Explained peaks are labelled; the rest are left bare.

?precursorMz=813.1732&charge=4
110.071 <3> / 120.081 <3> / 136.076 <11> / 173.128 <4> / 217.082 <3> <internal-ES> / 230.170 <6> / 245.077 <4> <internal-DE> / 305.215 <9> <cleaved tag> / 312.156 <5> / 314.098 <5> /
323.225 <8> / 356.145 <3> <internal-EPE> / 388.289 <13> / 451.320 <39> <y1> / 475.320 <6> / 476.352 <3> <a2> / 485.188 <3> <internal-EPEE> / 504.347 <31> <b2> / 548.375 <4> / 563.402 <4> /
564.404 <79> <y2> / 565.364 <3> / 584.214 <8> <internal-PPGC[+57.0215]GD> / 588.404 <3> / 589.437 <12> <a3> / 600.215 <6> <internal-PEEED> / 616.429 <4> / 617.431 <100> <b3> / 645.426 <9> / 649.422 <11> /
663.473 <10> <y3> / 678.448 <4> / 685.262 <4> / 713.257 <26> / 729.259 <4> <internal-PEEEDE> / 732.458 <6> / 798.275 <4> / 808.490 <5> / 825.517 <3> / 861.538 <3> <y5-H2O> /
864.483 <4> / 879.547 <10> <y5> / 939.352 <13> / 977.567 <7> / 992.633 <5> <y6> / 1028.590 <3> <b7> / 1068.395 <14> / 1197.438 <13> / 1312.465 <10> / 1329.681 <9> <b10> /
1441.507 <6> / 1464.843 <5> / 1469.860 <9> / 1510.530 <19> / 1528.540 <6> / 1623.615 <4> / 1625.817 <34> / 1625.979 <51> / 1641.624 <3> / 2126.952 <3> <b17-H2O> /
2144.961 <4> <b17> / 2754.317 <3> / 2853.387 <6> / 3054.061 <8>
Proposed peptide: K[+304.2071]AIPPGC[+57.0215]GDEPEEEDESILDTVIK[+304.2071]
Conf.: 75%
Other candidates: [+304.2071]-KAIPPGC[+57.0215]GDEPEEEDESILDTVIK[+304.2071], probability 10%
Species: Rattus norvegicus | Observed mass: 3248.664 Da

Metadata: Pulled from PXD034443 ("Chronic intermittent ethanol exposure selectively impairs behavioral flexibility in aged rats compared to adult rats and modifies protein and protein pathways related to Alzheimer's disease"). Derived from Rattus norvegicus. Conditions of this sample: material: hippocampus; time: young adult (8 weeks old at start); tmt mix: ethanol gavage and water gavage rats; fraction: 13. The proteins had been digested by trypsin. Spectra were acquired on Q Exactive HF.